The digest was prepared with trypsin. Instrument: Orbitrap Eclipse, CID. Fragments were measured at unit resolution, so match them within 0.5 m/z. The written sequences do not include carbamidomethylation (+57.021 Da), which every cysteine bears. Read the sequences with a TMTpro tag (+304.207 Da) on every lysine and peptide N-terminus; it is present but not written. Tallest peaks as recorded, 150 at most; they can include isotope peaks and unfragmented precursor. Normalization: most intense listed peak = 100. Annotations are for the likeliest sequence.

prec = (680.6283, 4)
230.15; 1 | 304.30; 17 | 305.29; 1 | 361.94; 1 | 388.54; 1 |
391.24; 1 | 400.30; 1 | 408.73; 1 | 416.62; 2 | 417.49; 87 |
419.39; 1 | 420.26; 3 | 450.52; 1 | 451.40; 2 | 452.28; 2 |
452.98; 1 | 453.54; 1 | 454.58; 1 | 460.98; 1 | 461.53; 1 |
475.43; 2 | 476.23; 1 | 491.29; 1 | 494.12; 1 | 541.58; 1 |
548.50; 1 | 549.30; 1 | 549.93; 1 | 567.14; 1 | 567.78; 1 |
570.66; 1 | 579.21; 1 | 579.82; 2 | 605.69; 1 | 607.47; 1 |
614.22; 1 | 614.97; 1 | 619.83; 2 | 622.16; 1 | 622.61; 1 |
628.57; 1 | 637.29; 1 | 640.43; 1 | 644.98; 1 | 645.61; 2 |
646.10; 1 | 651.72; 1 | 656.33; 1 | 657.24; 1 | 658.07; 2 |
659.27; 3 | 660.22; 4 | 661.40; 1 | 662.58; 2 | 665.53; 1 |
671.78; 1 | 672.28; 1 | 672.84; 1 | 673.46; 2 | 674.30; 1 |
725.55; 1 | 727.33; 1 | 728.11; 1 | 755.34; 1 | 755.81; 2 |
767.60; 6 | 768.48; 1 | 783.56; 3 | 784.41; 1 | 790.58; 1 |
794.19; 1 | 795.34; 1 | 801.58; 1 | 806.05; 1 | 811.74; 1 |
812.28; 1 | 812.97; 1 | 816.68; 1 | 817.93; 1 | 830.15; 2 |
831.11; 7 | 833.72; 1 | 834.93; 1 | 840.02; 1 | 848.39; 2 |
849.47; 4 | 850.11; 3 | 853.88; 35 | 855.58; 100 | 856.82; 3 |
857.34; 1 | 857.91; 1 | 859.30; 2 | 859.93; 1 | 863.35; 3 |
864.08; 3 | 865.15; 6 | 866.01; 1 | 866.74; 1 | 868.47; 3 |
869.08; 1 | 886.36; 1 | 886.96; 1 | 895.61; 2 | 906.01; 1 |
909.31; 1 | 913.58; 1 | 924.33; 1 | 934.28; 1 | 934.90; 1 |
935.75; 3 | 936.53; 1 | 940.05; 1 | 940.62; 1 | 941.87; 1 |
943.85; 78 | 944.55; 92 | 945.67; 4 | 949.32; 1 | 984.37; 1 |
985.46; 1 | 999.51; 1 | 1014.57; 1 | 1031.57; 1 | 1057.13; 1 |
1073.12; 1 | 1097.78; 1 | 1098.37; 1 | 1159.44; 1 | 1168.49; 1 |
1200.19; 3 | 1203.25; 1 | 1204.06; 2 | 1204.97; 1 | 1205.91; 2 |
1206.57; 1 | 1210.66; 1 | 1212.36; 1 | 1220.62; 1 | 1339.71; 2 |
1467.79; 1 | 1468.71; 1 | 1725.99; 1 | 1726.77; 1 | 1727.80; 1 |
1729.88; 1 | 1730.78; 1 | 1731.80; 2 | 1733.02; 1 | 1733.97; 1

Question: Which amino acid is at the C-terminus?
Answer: Arginine, symbol R.

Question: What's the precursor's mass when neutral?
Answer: Neutral mass = 4 × (m/z − 1.00728) = 2718.484 Da.

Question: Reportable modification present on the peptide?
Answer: Modifications to report: none.

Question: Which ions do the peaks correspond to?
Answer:
304.30,y2 2+ +KR
417.49,y4 2+ +PE
868.47,y9 2+
767.60,y13 3+
420.26,b1 +D
943.85,b10 2+
849.47,b13 3+ +PEK

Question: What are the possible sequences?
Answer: DFCEQLLEKDPEKR (99%)

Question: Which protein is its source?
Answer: Rhodopsin kinase GRK1 (Grk1, Q9WVL4), residues 425 to 438.

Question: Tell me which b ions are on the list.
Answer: b1, b10 and b13.